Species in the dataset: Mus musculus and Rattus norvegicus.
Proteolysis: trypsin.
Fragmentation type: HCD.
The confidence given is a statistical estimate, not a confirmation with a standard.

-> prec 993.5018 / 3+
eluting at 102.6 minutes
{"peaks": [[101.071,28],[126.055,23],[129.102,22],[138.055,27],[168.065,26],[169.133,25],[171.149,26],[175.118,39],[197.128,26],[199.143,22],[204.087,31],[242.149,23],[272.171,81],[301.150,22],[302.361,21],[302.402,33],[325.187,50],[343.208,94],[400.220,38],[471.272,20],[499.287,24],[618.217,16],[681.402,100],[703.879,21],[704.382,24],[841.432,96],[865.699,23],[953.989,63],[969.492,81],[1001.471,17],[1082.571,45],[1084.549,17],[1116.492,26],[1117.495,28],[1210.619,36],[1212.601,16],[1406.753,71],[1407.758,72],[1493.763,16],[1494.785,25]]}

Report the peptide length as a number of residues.
27 residues.

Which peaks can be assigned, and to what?
175.118 (y1), 272.171 (y2), 343.208 (y3), 471.272 (y4), 681.402 (y6), 841.432 (y7), 969.492 (y8), 1082.571 (y9), 1210.619 (y10), 1406.753 (y12), 703.879 (y12(2+)), 199.143 (b2), 400.220 (b4), 499.287 (b5), 1001.471 (b10), 1116.492 (b11), 171.149 (a2), 169.133 (internal-PV-CO), 197.128 (internal-PV), 242.149 (internal-LQ), 301.150 (internal-VSN), 325.187 (internal-PVQ), 101.071 (Q immonium), 704.382 (y12(2+) iso1), 1117.495 (b11 iso1), 1407.758 (y12 iso1)

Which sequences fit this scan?
VVSNVC[Carbamidomethyl]EGGVDLQQSPVQLQC[Carbamidomethyl]PLQAPR
Reliability: almost certain

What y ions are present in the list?
y1, y2, y3, y4, y6, y7, y8, y9, y10 and y12.

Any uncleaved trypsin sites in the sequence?
Zero missed sites.

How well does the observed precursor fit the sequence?
The computed m/z is 993.4989; the error is therefore +2.9 ppm.

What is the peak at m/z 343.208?
m/z 343.208 corresponds to y3, i.e. the last 3 residues (APR), charge 1+.